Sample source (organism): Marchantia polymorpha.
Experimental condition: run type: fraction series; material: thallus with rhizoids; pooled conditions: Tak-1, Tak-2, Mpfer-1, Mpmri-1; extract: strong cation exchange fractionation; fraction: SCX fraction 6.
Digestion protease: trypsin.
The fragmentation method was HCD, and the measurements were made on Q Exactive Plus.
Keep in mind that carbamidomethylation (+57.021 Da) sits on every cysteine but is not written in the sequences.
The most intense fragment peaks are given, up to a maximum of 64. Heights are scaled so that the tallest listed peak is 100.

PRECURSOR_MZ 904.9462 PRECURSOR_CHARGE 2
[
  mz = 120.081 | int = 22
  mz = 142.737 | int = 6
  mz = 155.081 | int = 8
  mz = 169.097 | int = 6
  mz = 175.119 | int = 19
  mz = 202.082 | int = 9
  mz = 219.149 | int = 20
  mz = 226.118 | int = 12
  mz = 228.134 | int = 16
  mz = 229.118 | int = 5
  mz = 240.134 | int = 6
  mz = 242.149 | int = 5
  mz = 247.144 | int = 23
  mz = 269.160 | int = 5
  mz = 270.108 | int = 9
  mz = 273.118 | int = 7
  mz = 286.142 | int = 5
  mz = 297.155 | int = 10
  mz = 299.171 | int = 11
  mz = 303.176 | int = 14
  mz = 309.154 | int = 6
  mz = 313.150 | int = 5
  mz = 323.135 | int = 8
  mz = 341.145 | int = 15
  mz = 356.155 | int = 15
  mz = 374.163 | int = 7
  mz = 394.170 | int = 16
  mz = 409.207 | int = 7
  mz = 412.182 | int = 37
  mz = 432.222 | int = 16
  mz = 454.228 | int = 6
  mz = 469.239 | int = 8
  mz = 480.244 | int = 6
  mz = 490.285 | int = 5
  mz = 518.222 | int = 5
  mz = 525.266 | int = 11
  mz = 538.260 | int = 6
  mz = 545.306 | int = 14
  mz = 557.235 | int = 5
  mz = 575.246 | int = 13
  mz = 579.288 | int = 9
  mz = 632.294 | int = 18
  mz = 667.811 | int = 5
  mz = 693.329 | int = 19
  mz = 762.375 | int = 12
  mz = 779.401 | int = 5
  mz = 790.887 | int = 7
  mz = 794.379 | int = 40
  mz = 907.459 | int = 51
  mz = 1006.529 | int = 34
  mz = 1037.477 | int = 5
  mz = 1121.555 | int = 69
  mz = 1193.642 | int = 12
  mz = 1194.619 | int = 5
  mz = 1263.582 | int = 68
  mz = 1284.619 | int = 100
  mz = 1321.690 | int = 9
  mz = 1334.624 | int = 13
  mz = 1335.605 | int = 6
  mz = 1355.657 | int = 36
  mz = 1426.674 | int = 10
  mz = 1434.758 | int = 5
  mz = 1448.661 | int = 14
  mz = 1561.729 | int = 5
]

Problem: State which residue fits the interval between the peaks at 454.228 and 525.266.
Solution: The gap equals 71.038 and corresponds to alanine (A), which has a residue mass of 71.037.

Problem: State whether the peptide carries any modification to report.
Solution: No, none to report.

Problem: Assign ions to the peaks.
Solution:
175.12 y1
303.18 y2
432.22 y3
579.29 y4
693.33 y5
794.38 y6
907.46 y7
1006.53 y8
1121.56 y9
1284.62 y10
1355.66 y11
762.38 y13++
790.89 y14++
229.12 b2
286.14 b3
454.23 b5
525.27 b6
155.08 internal GP
169.10 internal PA
226.12 internal GPA
240.13 internal PAA
270.11 internal DGP
297.16 internal GPAA
341.15 internal DGPA
518.22 internal PAAYD
120.08 imm. F

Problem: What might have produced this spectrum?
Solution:
  IDGPAAYDVLTNFEQR [99%]

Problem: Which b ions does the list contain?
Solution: b2, b3, b5 and b6.

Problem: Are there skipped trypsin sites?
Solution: No missed sites.

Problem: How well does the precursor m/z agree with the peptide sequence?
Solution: Error in ppm: +2.1 (calculated m/z 904.9443).

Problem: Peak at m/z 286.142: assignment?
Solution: For m/z 286.142, the assignment is b3: the first 3 residues (IDG), charge 1+.